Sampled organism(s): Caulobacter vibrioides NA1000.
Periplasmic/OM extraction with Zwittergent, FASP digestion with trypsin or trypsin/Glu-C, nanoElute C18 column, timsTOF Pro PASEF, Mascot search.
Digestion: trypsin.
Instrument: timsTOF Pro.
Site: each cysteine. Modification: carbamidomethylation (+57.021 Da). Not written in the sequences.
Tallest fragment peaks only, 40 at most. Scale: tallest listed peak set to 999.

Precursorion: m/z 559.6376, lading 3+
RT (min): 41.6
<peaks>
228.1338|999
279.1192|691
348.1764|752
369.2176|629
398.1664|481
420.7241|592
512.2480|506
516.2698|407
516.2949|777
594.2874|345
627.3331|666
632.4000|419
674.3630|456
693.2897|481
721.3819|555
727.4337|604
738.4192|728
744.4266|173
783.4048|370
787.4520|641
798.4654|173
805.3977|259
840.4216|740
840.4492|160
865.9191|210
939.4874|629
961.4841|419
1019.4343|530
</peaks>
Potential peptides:
1) APSLAQSGAGVLLSSYR [0.90]
Mods: none | Elemental formula: C73H121N21O24 | Calculated monoisotopic mass: 1675.8893 Da | Mass error: +1.0 ppm | Explained intensity: 36% | Bonds covered: 5 of 16 | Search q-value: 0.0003 | Taxon: Caulobacter vibrioides | Residues whose order the peaks leave open: A1-L4, A5-A9, S14-R17
Identified fragments: y4 512.2480 | y6 +LL 738.4192 | b4 369.2176 | b9 783.4048 | b10 +G 840.4216 | b11 +V 939.4874 | y6-NH3 721.3819 | a3 228.1338